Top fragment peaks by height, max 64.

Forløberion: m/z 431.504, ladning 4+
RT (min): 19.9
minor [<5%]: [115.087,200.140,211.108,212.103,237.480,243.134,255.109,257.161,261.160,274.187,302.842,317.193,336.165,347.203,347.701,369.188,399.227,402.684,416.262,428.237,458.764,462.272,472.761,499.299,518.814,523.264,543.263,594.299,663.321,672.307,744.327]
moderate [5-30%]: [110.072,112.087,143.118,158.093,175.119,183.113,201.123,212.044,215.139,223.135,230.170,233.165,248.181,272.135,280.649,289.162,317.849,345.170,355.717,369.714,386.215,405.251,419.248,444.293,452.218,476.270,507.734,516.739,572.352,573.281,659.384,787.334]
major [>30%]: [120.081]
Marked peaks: 175.119 [y1], 274.187 [y2], 444.293 [y4], 572.352 [y6], 659.384 [y7], 369.714 [b5²⁺], 419.248 [b6²⁺], 476.270 [b7²⁺], 317.849 [b7³⁺], 158.093 [y1-NH3], 257.161 [y2-NH3], 110.072 [Imm-H], 112.087 [Imm-R-NH3], 230.170 [cleaved tag]
Proposed sequence: [TMT6plex]-GRGTHVNISGAGIVR (confidence 0.99)
Modified residues: a TMT 6/10/11-plex tag on the N-terminus
Explained intensity: 28%
Backbone bonds with an ion: 8 of 14
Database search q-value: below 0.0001
Source protein: Iron deficiency-induced protein A (idiA, Q31L64)
Location: 267-281
Species: Synechococcus elongatus
Stretches of unproven order: G1-H5, G10-A11, G12-I13

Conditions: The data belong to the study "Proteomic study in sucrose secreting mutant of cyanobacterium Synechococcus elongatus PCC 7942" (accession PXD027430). Source organism: Synechococcus elongatus PCC 7942 = FACHB-805. Digest: trypsin. These spectra were measured on Q Exactive HF.